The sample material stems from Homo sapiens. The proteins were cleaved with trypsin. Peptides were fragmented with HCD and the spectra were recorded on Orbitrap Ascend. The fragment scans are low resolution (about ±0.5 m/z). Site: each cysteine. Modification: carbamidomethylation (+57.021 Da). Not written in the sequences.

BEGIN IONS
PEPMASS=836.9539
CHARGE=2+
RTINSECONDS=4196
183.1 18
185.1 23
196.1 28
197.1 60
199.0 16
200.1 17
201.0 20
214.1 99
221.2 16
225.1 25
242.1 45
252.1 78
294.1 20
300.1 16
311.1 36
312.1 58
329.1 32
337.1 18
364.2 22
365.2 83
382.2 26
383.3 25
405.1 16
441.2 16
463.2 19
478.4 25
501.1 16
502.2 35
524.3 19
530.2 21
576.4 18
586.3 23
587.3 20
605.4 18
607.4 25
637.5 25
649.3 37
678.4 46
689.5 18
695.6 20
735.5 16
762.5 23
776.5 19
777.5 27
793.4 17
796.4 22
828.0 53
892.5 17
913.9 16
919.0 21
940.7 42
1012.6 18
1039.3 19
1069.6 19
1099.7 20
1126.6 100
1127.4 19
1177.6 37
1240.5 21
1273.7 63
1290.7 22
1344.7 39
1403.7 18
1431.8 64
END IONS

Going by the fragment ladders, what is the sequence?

The neutral mass calculated from the precursor m/z 836.9539 and charge 2+ is 1671.893 Da.

We read the y series from the C-terminus, starting from water plus a proton (19.018):
y? 252.1: +233.1 = a gap, left open
y? 365.2: +113.1 = L/I
y? 478.4: +113.2 = L/I
y? 607.4: +129.0 = E
y? 678.4: +71.0 = A
y? 777.5: +99.1 = V
y? 940.7: +163.2 = Y
y? 1069.6: +128.9 = E
y? 1126.6: +57.0 = G
y? 1273.7: +147.1 = F
y? 1344.7: +71.0 = A
y? 1431.8: +87.1 = S
Step from the last y ion to MH+: 241.1 = possibly K/Q + L/I

Stepping through the b ions from the N-terminus, beginning from a proton (1.007):
b2 242.1: +241.1 = possibly K/Q + L/I
b3 329.1: +87.0 = S

These steps get as far as <gap 241.1>SAFGEYVAELL<gap 233.1>, leaving the gaps open. L is written for L/I.

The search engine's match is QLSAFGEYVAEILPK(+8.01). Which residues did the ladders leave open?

- QL: calculated 241.143, observed 241.1
- PK(+8.01): calculated 233.162, observed 233.1
Total: 1671.896 Da calculated, 1671.893 Da from the precursor.

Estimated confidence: almost certain
Peaks accounted for:
mz,ion
252.1,y2
365.2,y3
478.4,y4
607.4,y5
678.4,y6
777.5,y7
940.7,y8
1069.6,y9
1126.6,y10
1273.7,y11
637.5,y11(2+)
1344.7,y12
1431.8,y13
242.1,b2
329.1,b3
225.1,b2-NH3
311.1,b3-H2O
312.1,b3-NH3
382.2,b4-H2O
530.2,b5-NH3
586.3,b6-H2O
1177.6,b11-H2O
1290.7,b12-H2O
1403.7,b13-H2O
214.1,a2
576.4,a6
828.0,parent-H2O(2+)